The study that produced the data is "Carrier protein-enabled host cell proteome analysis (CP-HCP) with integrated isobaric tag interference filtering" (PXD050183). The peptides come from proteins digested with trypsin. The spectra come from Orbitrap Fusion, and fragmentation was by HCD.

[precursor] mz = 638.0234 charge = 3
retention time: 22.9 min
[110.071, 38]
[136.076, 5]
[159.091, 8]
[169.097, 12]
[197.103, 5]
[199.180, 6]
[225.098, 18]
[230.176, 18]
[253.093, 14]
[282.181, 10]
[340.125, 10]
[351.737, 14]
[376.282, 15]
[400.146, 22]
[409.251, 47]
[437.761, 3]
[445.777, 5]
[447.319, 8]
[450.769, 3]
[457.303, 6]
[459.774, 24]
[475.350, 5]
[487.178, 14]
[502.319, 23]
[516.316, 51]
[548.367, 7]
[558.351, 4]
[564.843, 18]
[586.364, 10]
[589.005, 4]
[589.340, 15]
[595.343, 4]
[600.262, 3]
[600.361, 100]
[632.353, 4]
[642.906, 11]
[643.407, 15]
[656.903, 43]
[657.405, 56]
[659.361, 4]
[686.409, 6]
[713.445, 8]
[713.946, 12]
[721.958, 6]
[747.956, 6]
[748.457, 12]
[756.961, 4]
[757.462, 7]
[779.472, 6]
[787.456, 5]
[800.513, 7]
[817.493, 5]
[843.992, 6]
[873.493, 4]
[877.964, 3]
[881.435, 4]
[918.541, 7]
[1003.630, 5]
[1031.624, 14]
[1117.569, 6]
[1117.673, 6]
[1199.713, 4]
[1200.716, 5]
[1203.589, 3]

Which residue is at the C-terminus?
Glutamate (E)

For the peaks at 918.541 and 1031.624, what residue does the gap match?
Taking the difference yields 113.083, in agreement with leucine or isoleucine (L/I), residue mass 113.084.

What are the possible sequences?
{"[TMT6plex]-K[TMT6plex]DDTIPAIISHDE": "99%"}

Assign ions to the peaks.
110.071 Imm-H; 169.097 int PA; 197.103 int SH-CO; 225.098 int SH; 351.737 b2 2+; 400.146 y3; 409.251 b3 2+; 450.769 b4-H2O 2+; 459.774 b4 2+; 487.178 y4; 516.316 b5 2+; 564.843 b6 2+; 600.262 y5; 600.361 b7 2+; 632.353 parent-NH3 3+; 656.903 b8 2+; 657.405 b8 2+ isotope; 713.445 b9 2+; 713.946 b9 2+ isotope; 747.956 b10-H2O 2+; 748.457 b10-NH3 2+; 756.961 b10 2+; 757.462 b10 2+ isotope; 817.493 b3; 881.435 y8; 918.541 b4; 1003.630 a5; 1031.624 b5; 1199.713 b7; 1200.716 b7 isotope